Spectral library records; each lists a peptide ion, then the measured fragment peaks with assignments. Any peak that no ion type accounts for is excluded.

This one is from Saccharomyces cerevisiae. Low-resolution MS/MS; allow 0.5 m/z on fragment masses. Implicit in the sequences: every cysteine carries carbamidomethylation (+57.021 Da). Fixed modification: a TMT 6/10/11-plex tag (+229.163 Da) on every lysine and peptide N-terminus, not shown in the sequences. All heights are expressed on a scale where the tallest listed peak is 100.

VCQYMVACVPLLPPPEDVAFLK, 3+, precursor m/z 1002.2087
1341.7 100 (y10)
832.6 83 (b12(2+))
671.2 66 (y10(2+) or b9(2+))
1340.6 32 (b9)
1342.8 27 (y10 13C)
776.0 22 (b11(2+))
1663.8 14 (b12)
621.2 7 (b8(2+))
541.3 6 (b7(2+))
505.7 5 (b6(2+))
1010.4 3 (b6)
911.3 3 (b5)
456.2 3 (b5(2+))
1244.6 2 (y9)
1081.4 2 (b7)
Conf.: high, 99%

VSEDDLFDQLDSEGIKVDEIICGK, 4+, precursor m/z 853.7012
593.3 100 (y3)
433.2 68 (y2)
1175.4 49 (b17(2+))
706.4 44 (y4)
1297.3 29 (b19(2+))
1125.7 26 (b16(2+))
594.3 23 (y3 13C)
376.1 23 (y1)
946.8 22 (b15(2+))
1353.6 18 (b20(2+))
797.3 17 (b12(2+))
760.6 14 (y9(2+))
707.4 13 (y4 13C)
1232.8 12 (b18(2+))
358.1 12 (y1-H2O)
802.4 12 (y5-NH3)
1011.2 11 (y14(2+))
890.3 11 (b14(2+))
Conf.: high, 99%

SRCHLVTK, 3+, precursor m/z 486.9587
481.2 100 (prec-H2O(3+))
477.3 82 (y2)
442.3 55 (b5(2+))
576.3 53 (y3)
433.7 39 (b5-NH3(2+) or b5-H2O(2+))
478.3 31 (y2 13C)
385.8 20 (b4(2+))
689.5 19 (y4)
577.3 9 (y3 13C)
826.4 8 (y5)
770.3 4 (b4)
Conf.: high, 99%

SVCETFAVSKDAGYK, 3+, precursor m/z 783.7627
842.3 100 (b11(2+))
667.4 59 (y4)
614.2 24 (y7(2+))
668.4 19 (y4 13C)
823.3 19 (y11(2+))
1017.3 16 (y14(2+))
596.3 14 (y3)
778.0 12 (prec-H2O(3+))
699.1 12 (y9(2+))
376.2 10 (y1)
705.3 10 (b4)
1024.5 9 (b7)
663.4 8 (y8(2+))
1123.5 7 (b8)
317.2 6 (b1)
1124.5 6 (b8 13C)
416.2 6 (b2)
1226.7 6 (y7)
806.4 6 (b5)
539.3 5 (y2)
1025.5 5 (b7 13C)
987.4 5 (b14(2+))
953.4 5 (b6)
706.3 4 (b4 13C)
570.3 4 (y6(2+))
576.2 4 (b3)
597.3 4 (y3 13C)
905.9 4 (b13(2+))
Conf.: high, 99%

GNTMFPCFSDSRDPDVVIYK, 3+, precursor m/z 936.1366
711.1 100 (y10(2+))
873.1 94 (b13(2+))
850.5 41 (y5)
1062.7 35 (y7)
978.9 33 (b15(2+))
1386.5 31 (b10)
780.5 25 (b5)
1387.6 25 (b10 13C)
1063.7 23 (y7 13C)
1078.2 19 (b17(2+))
539.2 16 (y2)
1014.4 16 (y15(2+))
851.6 15 (y5 13C)
633.3 15 (b4)
1134.7 13 (b18(2+))
652.4 13 (y3)
751.4 9 (y4)
1216.2 8 (b19(2+))
781.5 8 (b5 13C)
815.5 8 (b12(2+))
864.0 5 (b13-H2O(2+))
540.3 5 (y2 13C)
Conf.: high, 99%

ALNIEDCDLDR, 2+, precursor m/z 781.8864
885.6 100 (b6)
678.3 86 (y5)
1160.6 63 (b8)
1388.8 51 (b10)
403.2 39 (y3)
770.5 34 (b5)
773.2 32 (prec-H2O(2+))
528.3 22 (b3)
641.4 20 (b4)
1262.6 20 (y10)
1149.5 18 (y9)
922.5 17 (y7)
793.4 15 (y6)
301.2 13 (b1)
414.3 12 (b2)
1035.4 11 (y8)
661.2 9 (y5-NH3)
1273.6 7 (b9)
613.4 6 (a4)
1045.5 5 (b7)
679.4 5 (y5 13C)
500.4 4 (a3)
660.3 4 (y5-H2O)
742.4 3 (a5)
Conf.: high, 99%